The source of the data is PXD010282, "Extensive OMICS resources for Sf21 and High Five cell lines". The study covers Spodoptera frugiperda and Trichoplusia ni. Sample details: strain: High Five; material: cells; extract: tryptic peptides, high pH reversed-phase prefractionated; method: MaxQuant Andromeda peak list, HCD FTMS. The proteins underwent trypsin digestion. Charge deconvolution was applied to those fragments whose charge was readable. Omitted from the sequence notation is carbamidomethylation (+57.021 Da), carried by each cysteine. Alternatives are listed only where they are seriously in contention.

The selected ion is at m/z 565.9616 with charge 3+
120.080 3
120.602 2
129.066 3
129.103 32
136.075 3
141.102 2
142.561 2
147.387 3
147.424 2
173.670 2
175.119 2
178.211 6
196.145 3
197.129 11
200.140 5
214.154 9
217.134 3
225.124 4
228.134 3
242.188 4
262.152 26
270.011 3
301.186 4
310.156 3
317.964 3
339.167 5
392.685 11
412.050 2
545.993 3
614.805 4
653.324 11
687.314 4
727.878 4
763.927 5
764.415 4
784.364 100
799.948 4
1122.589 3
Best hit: QINISDLKPFYDSR
Conf.: 90%
Lower-ranked matches: n/a
Modifications: none
Formula: C76H118N20O24
Precursor error: +0.1 ppm
Bond coverage: 5 of 13
Precursor neutral mass: 1694.863 Da
Stretches of unproven order: Q1-I2, N3-K8, F10-D12
Ion assignments:
mz,ion
120.080,immonium F
136.075,immonium Y
175.119,y1
200.140,int IN-CO
214.154,a2
225.124,b2-NH3
228.134,int IN
242.188,int LK
262.152,y2
339.167,b3-NH3
392.685,y6 2+
653.324,b6-H2O
687.314,y5
727.878,y12 2+
784.364,y6